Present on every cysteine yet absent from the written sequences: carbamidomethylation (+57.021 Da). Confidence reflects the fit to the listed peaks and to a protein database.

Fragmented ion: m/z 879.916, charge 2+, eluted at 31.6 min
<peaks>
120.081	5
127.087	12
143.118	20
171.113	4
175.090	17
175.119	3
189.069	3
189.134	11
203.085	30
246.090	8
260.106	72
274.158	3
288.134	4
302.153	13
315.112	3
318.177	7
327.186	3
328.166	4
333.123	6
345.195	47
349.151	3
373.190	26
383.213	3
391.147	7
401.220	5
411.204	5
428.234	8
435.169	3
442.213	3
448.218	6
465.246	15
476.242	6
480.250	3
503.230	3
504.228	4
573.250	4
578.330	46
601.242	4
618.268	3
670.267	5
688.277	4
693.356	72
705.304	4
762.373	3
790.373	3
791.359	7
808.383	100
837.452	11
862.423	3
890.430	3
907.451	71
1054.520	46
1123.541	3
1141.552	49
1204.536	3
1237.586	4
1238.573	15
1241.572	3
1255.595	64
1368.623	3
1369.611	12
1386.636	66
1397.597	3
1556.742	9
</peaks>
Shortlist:
- AMGIMNSFLN[+0.9840]DIFER (confident, 99%)
Modifications: deamidation on N10 | Calculated mass: 1757.8117 Da | Backbone bonds with an ion: 8 of 14 | Observed mass: 1757.817 Da | Residues the ladder does not order: A1-M2, L9-E14
Fragment assignments: 260.106 = b3, 907.451 = y7, 1386.636 = y11, 1255.595 = y10, 1141.552 = y9, 345.195 = a4, 1054.520 = y8, 203.085 = b2, 373.190 = b4, 143.118 = internal GI-CO, 175.090 = a2, 1238.573 = y10-NH3, 302.153 = internal MGI, 1369.611 = y11-NH3, 1556.742 = y13, 246.090 = internal MN, 333.123 = internal MNS, 120.081 = imm(F), 504.228 = b5, 171.113 = internal GI, 688.277 = b7-NH3, 1237.586 = y10-H2O, 601.242 = b6-NH3, 705.304 = b7, 349.151 = internal NSF, 1368.623 = y11-H2O, 1123.541 = y9-H2O, 175.119 = y1, 890.430 = y7-NH3, 618.268 = b6, 315.112 = internal MNS-H2O, 189.069 = internal MG

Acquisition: The material is from Homo sapiens. The sample: run type: fraction series; strain: HEK293; material: cells; fraction: 04. Proteins were cut into peptides with trypsin. The experiment used HCD for fragmentation.